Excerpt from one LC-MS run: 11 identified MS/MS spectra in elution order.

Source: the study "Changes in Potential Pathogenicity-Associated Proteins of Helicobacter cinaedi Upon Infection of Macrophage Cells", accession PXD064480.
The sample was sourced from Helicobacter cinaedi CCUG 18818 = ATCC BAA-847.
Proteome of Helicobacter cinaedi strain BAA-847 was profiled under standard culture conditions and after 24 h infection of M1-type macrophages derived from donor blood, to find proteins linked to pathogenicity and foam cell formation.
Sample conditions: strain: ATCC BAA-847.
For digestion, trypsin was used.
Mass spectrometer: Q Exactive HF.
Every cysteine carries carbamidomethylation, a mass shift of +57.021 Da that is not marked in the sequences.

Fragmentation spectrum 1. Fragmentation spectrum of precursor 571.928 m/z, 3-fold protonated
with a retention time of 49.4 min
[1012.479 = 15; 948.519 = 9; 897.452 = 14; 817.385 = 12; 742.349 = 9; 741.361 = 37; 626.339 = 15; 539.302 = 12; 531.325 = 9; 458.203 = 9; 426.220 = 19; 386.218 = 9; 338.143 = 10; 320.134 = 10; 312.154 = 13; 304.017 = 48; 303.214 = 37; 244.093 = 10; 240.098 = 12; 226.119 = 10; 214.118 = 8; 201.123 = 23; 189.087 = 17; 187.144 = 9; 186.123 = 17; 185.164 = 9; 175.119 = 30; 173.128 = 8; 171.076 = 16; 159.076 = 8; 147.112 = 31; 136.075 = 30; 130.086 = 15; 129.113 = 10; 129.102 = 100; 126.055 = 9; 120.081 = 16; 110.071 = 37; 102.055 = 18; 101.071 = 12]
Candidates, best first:
1) ESEQDIN[Deamidated]GVDSLHNR | good
Formula: C68H108N22O30
Precursor neutral mass: 1712.762 Da
Assignments: y6 = 741.361 | imm(H) = 110.071 | y1 = 175.119 | y3 = 426.220 | a1 = 102.055 | a2 = 189.087 | y9 = 1012.479 | y5 = 626.339 | y8 = 897.452 | y4 = 539.302 | imm(Q) = 101.071 | imm(R) = 129.113

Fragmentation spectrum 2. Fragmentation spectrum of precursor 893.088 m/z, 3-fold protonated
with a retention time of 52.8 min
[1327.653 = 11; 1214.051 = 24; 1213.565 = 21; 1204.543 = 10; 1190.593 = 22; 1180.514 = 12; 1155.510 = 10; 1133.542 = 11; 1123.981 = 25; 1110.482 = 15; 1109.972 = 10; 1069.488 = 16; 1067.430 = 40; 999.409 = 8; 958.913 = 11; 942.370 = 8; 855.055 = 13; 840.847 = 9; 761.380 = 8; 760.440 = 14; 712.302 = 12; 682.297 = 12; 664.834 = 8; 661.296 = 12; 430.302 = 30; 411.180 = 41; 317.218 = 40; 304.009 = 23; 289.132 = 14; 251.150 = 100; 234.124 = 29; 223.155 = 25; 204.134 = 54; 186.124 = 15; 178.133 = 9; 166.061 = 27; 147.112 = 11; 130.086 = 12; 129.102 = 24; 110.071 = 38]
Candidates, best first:
1) LHCKGDTEVDGHHSVEDCGILLGK with an M+1 precursor | firm
Formula: C111H178N34O39S2
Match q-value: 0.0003
Precursor neutral mass: 2676.242 Da (M+1 peak)
Assignments: b2 = 251.150 | y2 = 204.134 | b3 = 411.180 | y3 = 317.218 | b19^2 = 1067.430 | imm(H) = 110.071 | y4 = 430.302 | b20^2 = 1123.981 | a2 = 223.155 | y1-H2O = 129.102 | y11 = 1190.593 | y22^2 = 1213.565 | y20^2 = 1069.488 | y2-H2O = 186.124 | y7 = 760.440 | CK internal = 289.132 | y23^3 = 855.055 | y1-NH3 = 130.086 | b21^2 = 1180.514 | y21^2 = 1133.542 | y12 = 1327.653 | b17^2 = 958.913 | y1 = 147.112 | b10 = 1155.510 | y22-H2O^2 = 1204.543 | y14^2 = 761.380

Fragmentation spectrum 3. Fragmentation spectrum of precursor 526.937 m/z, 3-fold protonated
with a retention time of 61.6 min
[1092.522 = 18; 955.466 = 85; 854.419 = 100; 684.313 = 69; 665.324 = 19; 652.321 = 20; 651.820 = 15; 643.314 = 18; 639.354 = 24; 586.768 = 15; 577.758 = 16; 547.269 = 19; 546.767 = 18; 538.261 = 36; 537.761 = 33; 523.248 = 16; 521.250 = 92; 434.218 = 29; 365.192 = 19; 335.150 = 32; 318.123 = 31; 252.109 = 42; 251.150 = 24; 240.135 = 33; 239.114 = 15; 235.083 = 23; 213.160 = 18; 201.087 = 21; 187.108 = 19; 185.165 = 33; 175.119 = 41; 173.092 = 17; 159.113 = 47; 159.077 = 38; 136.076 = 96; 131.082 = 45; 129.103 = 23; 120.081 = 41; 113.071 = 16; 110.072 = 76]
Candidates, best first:
1) ASVLNHTGLYSVCR with an M+2 precursor | firm
Formula: C67H109N21O21S
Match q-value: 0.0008
Precursor neutral mass: 1577.789 Da (M+2 peak)
Assignments: y7 = 854.419 | imm(Y) = 136.076 | y4 = 521.250 | y8 = 955.466 | imm(H) = 110.072 | y5 = 684.313 | SV-CO internal = 159.113 | a2 = 131.082 | NH internal = 252.109 | y1 = 175.119 | b2 = 159.077 | y9-H2O^2 M+1 = 538.261 | VL-CO internal = 185.165 | y9-H2O^2 = 537.761 | b3-H2O = 240.135 | y2 = 335.150 | y2-NH3 = 318.123 | y3 = 434.218 | y11-NH3^2 M+1 = 652.321 | y9^2 M+1 = 547.269 | SV internal = 187.108 | LNH internal = 365.192 | y9^2 = 546.767 | VL internal = 213.160 | y9 = 1092.522 | y11-NH3^2 = 651.820 | HT internal = 239.114

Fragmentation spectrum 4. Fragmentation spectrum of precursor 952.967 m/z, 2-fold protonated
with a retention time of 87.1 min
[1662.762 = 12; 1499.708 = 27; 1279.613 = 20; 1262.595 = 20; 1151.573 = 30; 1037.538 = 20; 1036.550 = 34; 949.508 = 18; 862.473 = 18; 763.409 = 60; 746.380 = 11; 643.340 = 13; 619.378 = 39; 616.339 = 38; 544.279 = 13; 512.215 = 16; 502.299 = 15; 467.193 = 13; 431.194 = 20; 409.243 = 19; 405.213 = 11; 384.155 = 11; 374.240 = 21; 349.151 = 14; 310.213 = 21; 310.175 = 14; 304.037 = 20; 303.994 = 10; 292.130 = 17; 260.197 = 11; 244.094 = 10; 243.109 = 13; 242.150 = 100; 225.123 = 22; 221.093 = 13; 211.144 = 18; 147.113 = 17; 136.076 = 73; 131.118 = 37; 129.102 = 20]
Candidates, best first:
1) IQYGYQDSSVFNQNLK with an M+1 precursor | firm
Formula: C85H126N22O28
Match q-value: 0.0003
Precursor neutral mass: 1903.919 Da (M+1 peak)
Assignments: b2 = 242.150 | imm(Y) = 136.076 | y6 = 763.409 | y5 = 616.339 | y9 = 1036.550 | y10 = 1151.573 | y13 = 1499.708 | b2-NH3 = 225.123 | y3 = 374.240 | y1-H2O = 129.102 | y11-NH3 = 1262.595 | y11 = 1279.613 | y8 = 949.508 | y7 = 862.473 | QY internal = 292.130 | y1 = 147.113 | QYGY internal = 512.215 | y4 = 502.299 | QYG internal = 349.151 | YG internal = 221.093 | NQ internal = 243.109 | y14 = 1662.762 | b3 = 405.213 | y2 = 260.197 | YGY internal = 384.155 | y6-NH3 = 746.380 | QD internal = 244.094

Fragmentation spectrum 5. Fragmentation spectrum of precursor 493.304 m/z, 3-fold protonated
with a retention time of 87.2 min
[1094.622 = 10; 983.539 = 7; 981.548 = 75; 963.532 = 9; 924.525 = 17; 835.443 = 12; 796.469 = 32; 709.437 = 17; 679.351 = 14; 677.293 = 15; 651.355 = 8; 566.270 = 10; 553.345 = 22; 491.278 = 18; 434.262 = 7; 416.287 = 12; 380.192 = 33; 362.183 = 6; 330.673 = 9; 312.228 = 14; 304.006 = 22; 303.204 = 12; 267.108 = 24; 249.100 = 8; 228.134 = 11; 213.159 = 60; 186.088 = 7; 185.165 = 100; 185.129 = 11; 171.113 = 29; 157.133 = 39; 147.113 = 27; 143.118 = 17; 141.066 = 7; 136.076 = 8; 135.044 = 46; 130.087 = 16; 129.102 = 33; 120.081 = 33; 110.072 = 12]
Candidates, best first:
1) LVVAIGGASGVHLGVK with an M+1 precursor | firm
Formula: C67H117N19O18
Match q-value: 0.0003
Precursor neutral mass: 1476.890 Da (M+1 peak)
Assignments: a2 = 185.165 | y11 = 981.548 | b2 = 213.159 | AI-CO internal = 157.133 | y1-H2O = 129.102 | y8 = 796.469 | VA internal = 171.113 | y1 = 147.113 | y5 = 553.345 | y11^2 = 491.278 | y10 = 924.525 | VA-CO internal = 143.118 | y7 = 709.437 | y1-NH3 = 130.087 | b3 = 312.228 | y3 = 303.204 | imm(H) = 110.072 | y4 = 416.287 | AI internal = 185.129 | IGG internal = 228.134 | y12 = 1094.622 | y11-H2O = 963.532 | GGA internal = 186.088 | y9^2 = 434.262

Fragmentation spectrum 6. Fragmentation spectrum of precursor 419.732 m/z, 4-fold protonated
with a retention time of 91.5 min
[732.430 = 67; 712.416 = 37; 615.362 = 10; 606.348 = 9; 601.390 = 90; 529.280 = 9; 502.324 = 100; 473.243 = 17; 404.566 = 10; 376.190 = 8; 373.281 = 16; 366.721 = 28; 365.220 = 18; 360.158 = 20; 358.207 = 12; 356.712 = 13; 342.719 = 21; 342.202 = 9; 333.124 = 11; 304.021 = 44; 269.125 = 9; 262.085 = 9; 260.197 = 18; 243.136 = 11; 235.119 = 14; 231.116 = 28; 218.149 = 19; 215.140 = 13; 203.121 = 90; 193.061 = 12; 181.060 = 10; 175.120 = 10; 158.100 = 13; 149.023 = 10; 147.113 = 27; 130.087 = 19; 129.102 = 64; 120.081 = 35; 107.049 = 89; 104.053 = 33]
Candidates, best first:
1) NM[Oxidation]ALELFKPHLFAK with an M+1 precursor | firm
Formula: C79H123N19O19S
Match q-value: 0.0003
Precursor neutral mass: 1674.899 Da (M+1 peak)
Assignments: y1-H2O = 129.102 | y6 = 712.416 | imm(F) = 120.081 | imm(M) = 104.053 | y1 = 147.113 | y1-NH3 = 130.087 | y2 = 218.149 | y3 = 365.220 | b8-H2O^2 = 473.243 | y6^2 = 356.712 | b3 = 333.124 | y5 = 615.362 | y10-H2O^2 = 606.348 | b3-CH4SO = 269.125 | b2 = 262.085

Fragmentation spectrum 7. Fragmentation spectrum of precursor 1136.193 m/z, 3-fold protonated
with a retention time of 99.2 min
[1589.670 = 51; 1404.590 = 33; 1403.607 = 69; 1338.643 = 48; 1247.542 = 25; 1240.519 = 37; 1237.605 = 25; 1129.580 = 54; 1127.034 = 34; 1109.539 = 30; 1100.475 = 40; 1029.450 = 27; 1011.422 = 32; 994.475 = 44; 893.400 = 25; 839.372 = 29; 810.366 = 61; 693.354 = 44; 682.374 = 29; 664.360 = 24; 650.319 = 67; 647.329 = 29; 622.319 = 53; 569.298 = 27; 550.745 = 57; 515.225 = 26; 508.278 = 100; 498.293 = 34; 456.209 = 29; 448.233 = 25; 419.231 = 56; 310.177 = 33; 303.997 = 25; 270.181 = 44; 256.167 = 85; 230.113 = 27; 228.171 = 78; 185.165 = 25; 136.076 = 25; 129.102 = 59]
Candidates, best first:
1) M[Oxidation]TQHTGQTQAFLADDEYLTQDSTLANPTYK with an M+2 precursor | good
Formula: C146H222N38O54S
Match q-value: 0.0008
Precursor neutral mass: 3405.557 Da (M+2 peak)
Assignments: y4 = 508.278 | y1-H2O = 129.102 | b10^2 = 550.745 | y5 = 622.319 | y12 = 1338.643 | y6 = 693.354 | b10 = 1100.475 | b22-H2O^2 = 1240.519 | y2 = 310.177 | b9-H2O = 1011.422 | y10 = 1109.539 | b9 = 1029.450 | b9^2 = 515.225 | y11 = 1237.605 | b11 = 1247.542 | imm(Y) = 136.076

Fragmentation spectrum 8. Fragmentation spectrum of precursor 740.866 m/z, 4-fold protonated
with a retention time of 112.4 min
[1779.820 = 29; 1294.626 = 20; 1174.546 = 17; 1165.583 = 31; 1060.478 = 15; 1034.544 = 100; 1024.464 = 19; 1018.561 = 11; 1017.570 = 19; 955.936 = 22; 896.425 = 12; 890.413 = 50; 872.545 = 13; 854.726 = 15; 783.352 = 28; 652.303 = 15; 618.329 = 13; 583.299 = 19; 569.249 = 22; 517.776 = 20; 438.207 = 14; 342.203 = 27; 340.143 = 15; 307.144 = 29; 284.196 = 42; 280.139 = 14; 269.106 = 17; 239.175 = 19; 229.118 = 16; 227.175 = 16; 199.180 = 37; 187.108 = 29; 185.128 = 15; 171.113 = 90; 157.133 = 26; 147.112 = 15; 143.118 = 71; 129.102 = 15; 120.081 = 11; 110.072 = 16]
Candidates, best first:
1) VAILDVSAAAHMPDCLEMPYRPTLCK with an M+2 precursor | firm
Formula: C128H208N34O38S4
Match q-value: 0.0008
Precursor neutral mass: 2959.435 Da (M+2 peak)
Assignments: y8 = 1034.544 | b2 = 171.113 | a2 = 143.118 | y14^2 = 890.413 | b3 = 284.196 | IL-CO internal = 199.180 | y9 = 1165.583 | y2 = 307.144 | VS internal = 187.108 | y14 = 1779.820 | y20^3 = 783.352 | ILD internal = 342.203 | AI-CO internal = 157.133 | y15^2 = 955.936 | y8^2 = 517.776 | y10 = 1294.626 | y9^2 = 583.299 | y16^2 = 1024.464 | y20^2 = 1174.546 | HM internal = 269.106 | IL internal = 227.175 | imm(H) = 110.072 | LD internal = 229.118 | y1-H2O = 129.102 | AI internal = 185.128 | AHM internal = 340.143 | y1 = 147.112 | y22^3 = 854.726 | AAH internal = 280.139 | y5 = 618.329

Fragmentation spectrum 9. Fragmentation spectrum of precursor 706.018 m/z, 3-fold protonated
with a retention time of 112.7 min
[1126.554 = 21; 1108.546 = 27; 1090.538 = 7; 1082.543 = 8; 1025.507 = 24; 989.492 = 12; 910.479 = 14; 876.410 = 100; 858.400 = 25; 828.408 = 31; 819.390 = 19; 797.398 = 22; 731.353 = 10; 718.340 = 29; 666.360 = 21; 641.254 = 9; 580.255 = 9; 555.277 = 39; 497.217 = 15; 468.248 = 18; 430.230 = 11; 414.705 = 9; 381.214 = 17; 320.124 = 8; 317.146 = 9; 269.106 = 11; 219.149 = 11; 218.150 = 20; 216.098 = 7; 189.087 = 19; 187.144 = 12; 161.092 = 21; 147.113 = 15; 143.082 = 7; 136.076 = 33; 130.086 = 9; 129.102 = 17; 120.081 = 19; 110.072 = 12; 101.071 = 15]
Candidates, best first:
1) TSQLVHMLDTIGTYSSYAK with an M+1 precursor | firm
Formula: C93H147N23O31S
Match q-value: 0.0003
Precursor neutral mass: 2115.032 Da (M+1 peak)
Assignments: y8 = 876.410 | y5 = 555.277 | imm(Y) = 136.076 | y6 = 718.340 | b10-H2O = 1108.546 | y8-H2O = 858.400 | b9 = 1025.507 | b7 = 797.398 | b6 = 666.360 | a2 = 161.092 | b10 = 1126.554 | y2 = 218.150 | b2 = 189.087 | y7 = 819.390 | y4 = 468.248 | y3 = 381.214 | y1-H2O = 129.102 | imm(Q) = 101.071 | y1 = 147.113 | HMLD internal = 497.217 | b8 = 910.479 | imm(H) = 110.072 | y9 = 989.492 | HM internal = 269.106 | b4 = 430.230 | b3 = 317.146 | y1-NH3 = 130.086 | y10 = 1090.538 | SQ internal = 216.098

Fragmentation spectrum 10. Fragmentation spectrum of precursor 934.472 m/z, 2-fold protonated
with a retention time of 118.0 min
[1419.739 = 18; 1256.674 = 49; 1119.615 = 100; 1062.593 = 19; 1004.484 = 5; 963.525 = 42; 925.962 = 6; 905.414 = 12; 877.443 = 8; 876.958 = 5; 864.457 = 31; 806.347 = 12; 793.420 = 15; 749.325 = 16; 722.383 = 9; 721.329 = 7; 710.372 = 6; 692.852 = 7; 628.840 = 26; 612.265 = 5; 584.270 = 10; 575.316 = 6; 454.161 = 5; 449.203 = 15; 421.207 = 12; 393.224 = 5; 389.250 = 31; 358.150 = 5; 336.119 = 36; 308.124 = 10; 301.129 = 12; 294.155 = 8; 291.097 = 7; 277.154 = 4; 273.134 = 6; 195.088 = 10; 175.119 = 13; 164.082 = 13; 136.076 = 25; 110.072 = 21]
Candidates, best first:
1) N[Deamidated]GYLYHGVVAAFADTLR | firm
Formula: C86H126N22O25
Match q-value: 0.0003
Precursor neutral mass: 1866.929 Da
Assignments: y11 = 1119.615 | y12 = 1256.674 | y9 = 963.525 | b3 = 336.119 | y8 = 864.457 | y3 = 389.250 | y12^2 = 628.840 | imm(Y) = 136.076 | imm(H) = 110.072 | y10 = 1062.593 | y13 = 1419.739 | b6 = 749.325 | y7 = 793.420 | b4 = 449.203 | y1 = 175.119 | YH internal = 301.129 | a4 = 421.207 | b7 = 806.347 | b8 = 905.414 | HG internal = 195.088 | a5 = 584.270 | a3 = 308.124 | y6 = 722.383 | HGV internal = 294.155 | a6 = 721.329 | precursor-NH3^2 = 925.962 | YH-CO internal = 273.134 | y13^2 = 710.372 | y5 = 575.316 | b9 = 1004.484 | YHG internal = 358.150 | b5 = 612.265 | HGVV internal = 393.224 | y16^2 = 876.958 | YL internal = 277.154

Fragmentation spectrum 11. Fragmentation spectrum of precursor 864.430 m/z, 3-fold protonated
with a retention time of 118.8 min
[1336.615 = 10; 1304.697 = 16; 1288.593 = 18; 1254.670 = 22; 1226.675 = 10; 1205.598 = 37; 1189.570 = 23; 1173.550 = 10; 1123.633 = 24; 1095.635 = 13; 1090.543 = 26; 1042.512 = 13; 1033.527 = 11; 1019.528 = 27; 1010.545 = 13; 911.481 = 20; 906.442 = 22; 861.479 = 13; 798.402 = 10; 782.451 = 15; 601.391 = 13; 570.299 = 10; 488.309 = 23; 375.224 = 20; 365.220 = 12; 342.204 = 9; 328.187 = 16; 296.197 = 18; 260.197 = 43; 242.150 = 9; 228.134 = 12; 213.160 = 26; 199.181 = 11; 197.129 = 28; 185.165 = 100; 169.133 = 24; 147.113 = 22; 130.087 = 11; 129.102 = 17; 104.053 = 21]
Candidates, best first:
1) VIDANIRPMLMMDGGDMEILDIK with an M+1 precursor | firm
Formula: C110H188N28O35S4
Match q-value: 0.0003
Precursor neutral mass: 2590.268 Da (M+1 peak)
Assignments: a2 = 185.165 | y2 = 260.197 | b2 = 213.160 | y10 = 1090.543 | b10 = 1123.633 | y4 = 488.309 | y21^2 = 1189.570 | y1 = 147.113 | b11 = 1254.670 | imm(M) = 104.053 | y3 = 375.224 | y1-H2O = 129.102 | b3 = 328.187 | b7 = 782.451 | a10 = 1095.635 | y5 = 601.391 | y7 = 861.479 | b9 = 1010.545 | NI internal = 228.134 | y1-NH3 = 130.087 | y9 = 1033.527 | a11 = 1226.675 | y12 = 1336.615 | ILD internal = 342.204